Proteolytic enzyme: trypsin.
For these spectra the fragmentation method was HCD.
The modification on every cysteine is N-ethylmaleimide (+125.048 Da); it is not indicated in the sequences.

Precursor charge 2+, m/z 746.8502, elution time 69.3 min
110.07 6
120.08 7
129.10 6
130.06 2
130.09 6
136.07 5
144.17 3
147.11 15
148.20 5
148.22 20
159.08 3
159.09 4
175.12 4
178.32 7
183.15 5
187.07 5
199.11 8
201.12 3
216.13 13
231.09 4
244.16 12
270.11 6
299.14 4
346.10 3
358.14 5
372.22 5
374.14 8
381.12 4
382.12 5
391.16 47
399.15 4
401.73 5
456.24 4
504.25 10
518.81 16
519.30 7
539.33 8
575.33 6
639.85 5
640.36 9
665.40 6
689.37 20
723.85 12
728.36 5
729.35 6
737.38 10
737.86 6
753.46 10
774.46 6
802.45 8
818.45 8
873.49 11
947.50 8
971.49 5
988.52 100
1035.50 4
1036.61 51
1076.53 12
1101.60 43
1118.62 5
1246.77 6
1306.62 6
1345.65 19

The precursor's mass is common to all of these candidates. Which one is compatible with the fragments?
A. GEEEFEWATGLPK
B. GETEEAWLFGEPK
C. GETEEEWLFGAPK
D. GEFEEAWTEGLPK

Candidate C, GETEEEWLFGAPK.

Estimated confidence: very strong, 99%
Peak labels: 120.08 imm. F, 129.10 y1-H2O, 130.09 y1-NH3, 147.11 y1, 159.08 a2, 159.09 imm. W, 187.07 b2, 244.16 y2, 270.11 b3-H2O, 372.22 y4, 399.15 b4-H2O, 519.30 y5, 818.45 y7, 947.50 y8, 1076.53 y9, 1306.62 y11